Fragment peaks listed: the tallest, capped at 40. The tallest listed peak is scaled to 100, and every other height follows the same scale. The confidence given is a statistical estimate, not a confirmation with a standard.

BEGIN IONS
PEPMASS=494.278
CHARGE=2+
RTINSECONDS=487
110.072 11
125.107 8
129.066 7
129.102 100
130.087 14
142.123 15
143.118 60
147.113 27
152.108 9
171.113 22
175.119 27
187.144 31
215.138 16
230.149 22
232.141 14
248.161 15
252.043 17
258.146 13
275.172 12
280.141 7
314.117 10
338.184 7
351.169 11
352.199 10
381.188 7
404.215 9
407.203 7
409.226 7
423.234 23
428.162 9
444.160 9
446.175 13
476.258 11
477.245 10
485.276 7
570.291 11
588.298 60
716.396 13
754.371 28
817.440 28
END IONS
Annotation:
147.113  y(1)
248.161  y(2)
588.298  y(5)
716.396  y(6)
817.440  y(7)
409.226  y(7)++
171.113  b(2)
129.102  y(1)-H2O
130.087  y(1)-NH3
230.149  y(2)-H2O
570.291  y(5)-H2O
143.118  a(2)
485.276  p-H2O++
Interpretation: GITKPNETK (0.99)
Elemental formula: C42H74N12O15; Calculated monoisotopic mass: 986.5397 Da; Matched intensity: 52%; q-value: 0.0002; Measured neutral mass: 986.541 Da

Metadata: Source organism: Marchantia polymorpha. Conditions of this sample: run type: fraction series; material: thallus with rhizoids; pooled conditions: Tak-1, Tak-2, Mpfer-1, Mpmri-1; extract: strong cation exchange fractionation; fraction: SCX fraction 8. The proteins were cleaved with trypsin. The fragmentation method was HCD, and the measurements were made on Q Exactive Plus.